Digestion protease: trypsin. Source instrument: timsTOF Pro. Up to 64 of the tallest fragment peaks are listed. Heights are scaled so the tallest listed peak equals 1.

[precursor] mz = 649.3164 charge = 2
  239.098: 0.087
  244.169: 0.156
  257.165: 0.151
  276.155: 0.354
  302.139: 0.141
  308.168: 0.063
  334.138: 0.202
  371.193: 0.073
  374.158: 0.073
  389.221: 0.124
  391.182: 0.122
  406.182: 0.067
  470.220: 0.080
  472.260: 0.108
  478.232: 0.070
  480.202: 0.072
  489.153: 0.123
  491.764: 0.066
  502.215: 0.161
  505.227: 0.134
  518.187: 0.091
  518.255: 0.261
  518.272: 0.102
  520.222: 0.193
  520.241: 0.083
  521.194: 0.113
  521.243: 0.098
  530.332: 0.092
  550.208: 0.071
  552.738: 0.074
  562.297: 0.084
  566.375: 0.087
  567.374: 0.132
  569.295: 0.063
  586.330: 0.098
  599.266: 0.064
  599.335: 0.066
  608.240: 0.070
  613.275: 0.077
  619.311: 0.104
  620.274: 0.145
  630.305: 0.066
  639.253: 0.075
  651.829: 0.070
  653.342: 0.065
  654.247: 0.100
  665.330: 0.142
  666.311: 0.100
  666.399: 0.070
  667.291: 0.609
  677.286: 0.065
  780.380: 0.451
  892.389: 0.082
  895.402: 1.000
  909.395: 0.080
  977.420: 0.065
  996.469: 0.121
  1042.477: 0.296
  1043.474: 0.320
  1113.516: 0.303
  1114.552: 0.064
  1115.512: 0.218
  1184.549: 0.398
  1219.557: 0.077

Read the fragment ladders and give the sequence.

The 2+ precursor ion, m/z 649.3164, has neutral mass 1296.618 Da.

y ions: C-terminus first, starting mass water plus a proton (19.018):
y2 276.155: +257.137 = a mass that would fit E + K, or R + T
y3 391.182: +115.027 = tentatively D
y4 520.222: +129.040 = E
y5 667.291: +147.069 = F
y6 780.380: +113.089 = L/I
y7 895.402: +115.022 = D
y8 1042.477: +147.075 = F
y9 1113.516: +71.039 = A
y10 1184.549: +71.033 = A
The whole peptide (MH+) lies 113.08 above the last y ion, matching L/I

Combined: LAAFDLFE[gap 115.027][gap 257.137]. These steps give only the mass of each gap. L is written for L/I.

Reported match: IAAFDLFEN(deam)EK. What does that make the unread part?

115.027: N(deam), 115.027 by calculation
257.137: EK, 257.138 by calculation
Peptide mass: 1296.624 Da (calculated).

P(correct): 0.98
Peak assignments: y2 (276.155) | y3 (391.182) | y4 (520.222) | y5 (667.291) | y6 (780.380) | y7 (895.402) | y8 (1042.477) | y9 (1113.516) | y10 (1184.549) | b5 (518.255) | y3-NH3 (374.158) | y4-H2O (502.215) | int AFD (334.138) | int DLFE (505.227) | y8 iso1 (1043.474)